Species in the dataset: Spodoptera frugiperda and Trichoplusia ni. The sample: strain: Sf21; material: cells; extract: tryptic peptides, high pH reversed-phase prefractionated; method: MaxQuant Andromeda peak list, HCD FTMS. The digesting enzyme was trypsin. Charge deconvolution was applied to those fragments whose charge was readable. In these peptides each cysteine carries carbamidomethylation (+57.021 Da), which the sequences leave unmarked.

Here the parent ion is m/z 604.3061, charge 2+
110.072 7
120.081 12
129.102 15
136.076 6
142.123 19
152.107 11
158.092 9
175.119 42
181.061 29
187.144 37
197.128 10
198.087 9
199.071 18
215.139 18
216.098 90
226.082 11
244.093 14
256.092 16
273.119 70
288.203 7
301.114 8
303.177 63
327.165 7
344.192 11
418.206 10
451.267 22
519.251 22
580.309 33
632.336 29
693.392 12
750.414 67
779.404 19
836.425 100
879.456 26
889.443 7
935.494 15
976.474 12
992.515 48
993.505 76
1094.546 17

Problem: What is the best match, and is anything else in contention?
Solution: SQGVGFLTDAGR
How sure: 99%
Next best: none in contention

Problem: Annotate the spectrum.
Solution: 120.081 is imm. F, 158.092 is y1-17, 175.119 is y1, 187.144 is internal-LT-28, 197.128 is internal-LT-18, 198.087 is b2-18, 199.071 is b2-17, 215.139 is internal-LT, 216.098 is b2, 244.093 is internal-DAG, 256.092 is b3-17, 273.119 is b3, 303.177 is y3, 418.206 is y4, 519.251 is y5, 632.336 is y6, 779.404 is y7, 836.425 is y8, 935.494 is y9, 976.474 is b10, 992.515 is y10